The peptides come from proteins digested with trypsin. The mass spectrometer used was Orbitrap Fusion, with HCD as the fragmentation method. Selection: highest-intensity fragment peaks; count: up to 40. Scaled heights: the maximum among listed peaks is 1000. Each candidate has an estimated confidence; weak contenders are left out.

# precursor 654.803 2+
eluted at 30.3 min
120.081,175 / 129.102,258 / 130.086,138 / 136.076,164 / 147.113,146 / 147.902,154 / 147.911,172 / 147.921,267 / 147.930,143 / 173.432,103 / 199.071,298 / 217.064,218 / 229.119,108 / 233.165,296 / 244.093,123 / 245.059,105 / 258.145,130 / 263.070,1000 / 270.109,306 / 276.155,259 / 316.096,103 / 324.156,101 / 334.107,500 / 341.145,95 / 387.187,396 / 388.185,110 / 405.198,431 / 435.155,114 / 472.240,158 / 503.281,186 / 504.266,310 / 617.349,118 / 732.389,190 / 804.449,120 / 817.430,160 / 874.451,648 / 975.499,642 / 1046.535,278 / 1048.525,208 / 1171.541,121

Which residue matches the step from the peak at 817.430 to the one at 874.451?
The observed gap, 57.021, agrees with the residue mass of glycine (G), 57.021.

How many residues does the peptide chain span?
Peptide length = 12 residues.

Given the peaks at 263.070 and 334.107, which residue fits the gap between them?
Gap of 71.037 observed, consistent with residue mass 71.037 for alanine (A).

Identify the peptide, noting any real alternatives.
M(+15.99)DATGAELVEEK
How sure: 0.99

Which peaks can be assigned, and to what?
129.102,y1-H2O
130.086,y1-NH3
147.113,y1
199.071,b2-CH4SO
229.119,internal VE
245.059,b2-H2O
258.145,y2-H2O
263.070,b2
270.109,b3-CH4SO
276.155,y2
316.096,b3-H2O
334.107,b3
387.187,y3-H2O
405.198,y3
435.155,b4
504.266,y4
617.349,y5
817.430,y7
874.451,y8
975.499,y9
1046.535,y10

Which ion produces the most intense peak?
At m/z 263.070: b2, corresponding to the first 2 residues (MD), charge 1+.

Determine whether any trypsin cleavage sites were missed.
No site was missed.